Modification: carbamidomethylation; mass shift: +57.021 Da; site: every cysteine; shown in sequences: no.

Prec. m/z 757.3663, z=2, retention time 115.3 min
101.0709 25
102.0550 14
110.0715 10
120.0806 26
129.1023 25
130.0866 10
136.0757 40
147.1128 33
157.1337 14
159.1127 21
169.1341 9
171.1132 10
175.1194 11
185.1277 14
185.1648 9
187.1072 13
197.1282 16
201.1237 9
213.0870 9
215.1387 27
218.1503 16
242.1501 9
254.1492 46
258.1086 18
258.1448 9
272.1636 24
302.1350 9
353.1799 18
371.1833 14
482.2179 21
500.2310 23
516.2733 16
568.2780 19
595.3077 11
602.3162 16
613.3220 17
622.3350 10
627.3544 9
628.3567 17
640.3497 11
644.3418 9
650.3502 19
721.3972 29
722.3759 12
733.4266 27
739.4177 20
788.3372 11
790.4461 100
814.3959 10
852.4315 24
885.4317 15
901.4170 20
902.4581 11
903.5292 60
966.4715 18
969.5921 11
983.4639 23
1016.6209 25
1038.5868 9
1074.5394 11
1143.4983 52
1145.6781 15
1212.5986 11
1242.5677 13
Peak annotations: 147.1128 -> y1 | 788.3372 -> y6 | 901.4170 -> y7 | 1212.5986 -> y10 | 187.1072 -> b2 | 302.1350 -> b3 | 500.2310 -> b5 | 613.3220 -> b6 | 129.1023 -> y1-H2O | 130.0866 -> y1-NH3 | 482.2179 -> b5-H2O | 595.3077 -> b6-H2O | 159.1127 -> a2 | 102.0550 -> Imm-E | 120.0806 -> Imm-F
Interpretation: SVDPTILM[Oxidation]ESMFK
How sure: likely
Competing matches: SVDPTILMESM[Oxidation]FK [unlikely]
Precursor neutral mass: 1512.718 Da
Probably co-isolated: ASLVCMMAGADFIK, charge 2, m/z 757.36; its peaks: 650.3502 -> y6 | 852.4315 -> y8 | 983.4639 -> y9 | 1143.4983 -> y10 | 1242.5677 -> y11

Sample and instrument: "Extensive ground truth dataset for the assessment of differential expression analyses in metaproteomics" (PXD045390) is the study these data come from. Digestion was done with trypsin. MS instrument: Orbitrap Exploris 480 | fragmentation: HCD.